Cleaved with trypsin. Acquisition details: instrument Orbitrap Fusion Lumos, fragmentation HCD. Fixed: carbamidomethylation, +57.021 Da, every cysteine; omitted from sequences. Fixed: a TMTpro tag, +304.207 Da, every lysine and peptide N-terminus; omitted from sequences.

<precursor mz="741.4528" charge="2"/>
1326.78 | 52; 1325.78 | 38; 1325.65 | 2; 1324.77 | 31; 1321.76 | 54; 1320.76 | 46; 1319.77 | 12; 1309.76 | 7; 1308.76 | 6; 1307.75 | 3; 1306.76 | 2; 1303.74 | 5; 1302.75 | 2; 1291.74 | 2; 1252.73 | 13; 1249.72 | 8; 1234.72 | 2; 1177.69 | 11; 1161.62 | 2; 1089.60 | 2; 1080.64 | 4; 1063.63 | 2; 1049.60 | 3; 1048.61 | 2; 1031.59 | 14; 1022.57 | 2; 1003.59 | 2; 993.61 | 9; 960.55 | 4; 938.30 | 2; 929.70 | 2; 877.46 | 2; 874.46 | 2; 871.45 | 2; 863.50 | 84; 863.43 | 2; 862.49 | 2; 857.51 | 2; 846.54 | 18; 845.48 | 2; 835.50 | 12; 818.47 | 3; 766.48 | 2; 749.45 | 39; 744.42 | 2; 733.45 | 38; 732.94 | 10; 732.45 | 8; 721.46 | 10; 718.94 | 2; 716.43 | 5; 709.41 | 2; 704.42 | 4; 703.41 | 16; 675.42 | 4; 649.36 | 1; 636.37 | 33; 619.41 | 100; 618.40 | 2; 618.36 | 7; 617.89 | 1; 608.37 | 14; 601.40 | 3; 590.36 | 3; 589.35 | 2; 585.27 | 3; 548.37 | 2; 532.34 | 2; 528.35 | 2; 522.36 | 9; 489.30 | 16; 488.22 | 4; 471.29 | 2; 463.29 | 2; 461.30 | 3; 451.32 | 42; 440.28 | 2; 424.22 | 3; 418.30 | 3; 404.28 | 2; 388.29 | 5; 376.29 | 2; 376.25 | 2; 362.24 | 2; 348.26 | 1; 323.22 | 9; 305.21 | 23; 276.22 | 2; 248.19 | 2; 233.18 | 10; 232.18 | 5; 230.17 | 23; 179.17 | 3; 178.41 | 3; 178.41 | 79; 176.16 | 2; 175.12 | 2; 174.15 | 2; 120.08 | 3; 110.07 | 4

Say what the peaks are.
451.32 → y1
522.36 → y2
619.41 → y3
733.45 → y4
846.54 → y5
993.61 → y6
1080.64 → y7
489.30 → b2
636.37 → b3
749.45 → b4
863.50 → b5
960.55 → b6
1031.59 → b7
601.40 → y3-H2O
716.43 → y4-NH3
471.29 → b2-H2O
618.36 → b3-H2O
845.48 → b5-H2O
461.30 → a2
608.37 → a3
721.46 → a4
835.50 → a5
1003.59 → a7
732.45 → parent-H2O 2+
732.94 → parent-NH3 2+
120.08 → imm(F)
305.21 → whole tag

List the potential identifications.
PSFLNPAK
Assignment confidence: near certain

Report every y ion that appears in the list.
y1, y2, y3, y4, y5, y6 and y7.